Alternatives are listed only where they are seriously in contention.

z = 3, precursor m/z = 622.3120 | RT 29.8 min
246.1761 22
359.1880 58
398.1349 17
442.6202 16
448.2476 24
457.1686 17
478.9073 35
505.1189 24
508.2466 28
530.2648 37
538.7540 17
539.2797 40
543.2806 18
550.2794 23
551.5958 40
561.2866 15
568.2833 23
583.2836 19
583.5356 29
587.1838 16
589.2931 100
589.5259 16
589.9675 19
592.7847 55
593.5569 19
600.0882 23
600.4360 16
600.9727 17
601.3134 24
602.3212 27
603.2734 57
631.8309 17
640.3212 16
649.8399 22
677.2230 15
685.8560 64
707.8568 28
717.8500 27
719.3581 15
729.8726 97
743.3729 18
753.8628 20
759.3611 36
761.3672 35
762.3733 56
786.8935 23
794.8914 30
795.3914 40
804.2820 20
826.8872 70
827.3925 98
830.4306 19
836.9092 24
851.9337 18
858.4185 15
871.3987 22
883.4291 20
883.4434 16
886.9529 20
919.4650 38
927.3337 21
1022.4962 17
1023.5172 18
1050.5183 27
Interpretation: VLMSHLGRPDGVPM[Oxidation]PDK
Estimated probability: 99%
Chemical formula: C80H133N23O24S2; Precursor error: -10.4 ppm; Matched intensity: 40%; Cleavages seen: 9 of 16; Cleavage: one end was not made by the enzyme
Fragment matches:
y3: 359.1880
internal-PM[Oxidation]PD: 457.1686
y5-CH4SO: 539.2797
b5-H2O: 550.2794
y15+++: 551.5958
b5: 568.2833
y11++: 592.7847
y5: 603.2734
b12++: 631.8309
y12-H2O++: 640.3212
y13-CH4SO++: 685.8560
y13++: 717.8500
y7: 759.3611
y14++: 761.3672
y15-CH4SO++: 794.8914
y15-CH4SO++ 13C: 795.3914
y15++: 826.8872
y15++ 13C: 827.3925
y16++: 883.4291

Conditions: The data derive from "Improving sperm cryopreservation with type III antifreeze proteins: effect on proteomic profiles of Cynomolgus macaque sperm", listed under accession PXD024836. Sample details: organism: Macaca fascicularis; material: sperm. Enzyme used for proteolysis: trypsin. Data were collected on timsTOF Pro.